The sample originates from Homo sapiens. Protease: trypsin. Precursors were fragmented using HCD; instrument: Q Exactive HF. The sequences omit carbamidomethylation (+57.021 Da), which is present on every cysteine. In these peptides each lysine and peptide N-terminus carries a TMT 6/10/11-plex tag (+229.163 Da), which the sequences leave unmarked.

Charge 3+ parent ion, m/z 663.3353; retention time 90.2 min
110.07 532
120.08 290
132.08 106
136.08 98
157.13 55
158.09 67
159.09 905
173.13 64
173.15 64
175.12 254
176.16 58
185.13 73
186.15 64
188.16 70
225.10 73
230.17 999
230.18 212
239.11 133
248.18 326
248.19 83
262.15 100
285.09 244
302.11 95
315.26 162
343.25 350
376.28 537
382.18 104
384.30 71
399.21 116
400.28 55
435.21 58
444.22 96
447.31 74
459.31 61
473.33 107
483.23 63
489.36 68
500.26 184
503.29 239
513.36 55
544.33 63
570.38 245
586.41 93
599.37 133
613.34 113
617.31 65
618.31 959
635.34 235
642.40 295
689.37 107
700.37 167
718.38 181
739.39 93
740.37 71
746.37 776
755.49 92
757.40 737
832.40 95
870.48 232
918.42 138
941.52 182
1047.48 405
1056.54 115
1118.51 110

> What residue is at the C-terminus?
Residue: arginine (R).

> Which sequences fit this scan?
ICDQWDALGSLTHSR (very strong, 99%)

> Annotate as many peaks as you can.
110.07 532 imm H
120.08 290 unknown
132.08 106 unknown
136.08 98 unknown
157.13 55 internal-AL-CO
158.09 67 y1-NH3
159.09 905 imm W
173.13 64 unknown
173.15 64 unknown
175.12 254 y1
176.16 58 unknown
185.13 73 internal-AL
186.15 64 unknown
188.16 70 unknown
225.10 73 internal-HS
230.17 999 whole tag
230.18 212 unknown
239.11 133 internal-TH
248.18 326 unknown
248.19 83 unknown
262.15 100 y2
285.09 244 unknown
302.11 95 internal-WD
315.26 162 a1
343.25 350 b1
376.28 537 unknown
382.18 104 y3-NH3
384.30 71 unknown
399.21 116 y3
400.28 55 unknown
435.21 58 unknown
444.22 96 unknown
447.31 74 unknown
459.31 61 unknown
473.33 107 unknown
483.23 63 y4-NH3
489.36 68 unknown
500.26 184 y4
503.29 239 b2
513.36 55 unknown
544.33 63 unknown
570.38 245 unknown
586.41 93 unknown
599.37 133 unknown
613.34 113 y5
617.31 65 unknown
618.31 959 b3
635.34 235 unknown
642.40 295 unknown
689.37 107 unknown
700.37 167 y6
718.38 181 a4
739.39 93 y7-H2O
740.37 71 y7-NH3
746.37 776 b4
755.49 92 unknown
757.40 737 y7
832.40 95 unknown
870.48 232 y8
918.42 138 unknown
941.52 182 y9
1047.48 405 b6
1056.54 115 y10
1118.51 110 b7

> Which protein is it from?
Alpha-actinin-4 (ACTN4, O43707), residues 498 to 512.

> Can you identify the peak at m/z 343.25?
m/z 343.25 is labelled b1, which refers to the first residue (I), charge 1+.

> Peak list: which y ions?
y1, y2, y3, y4, y5, y6, y7, y8, y9 and y10.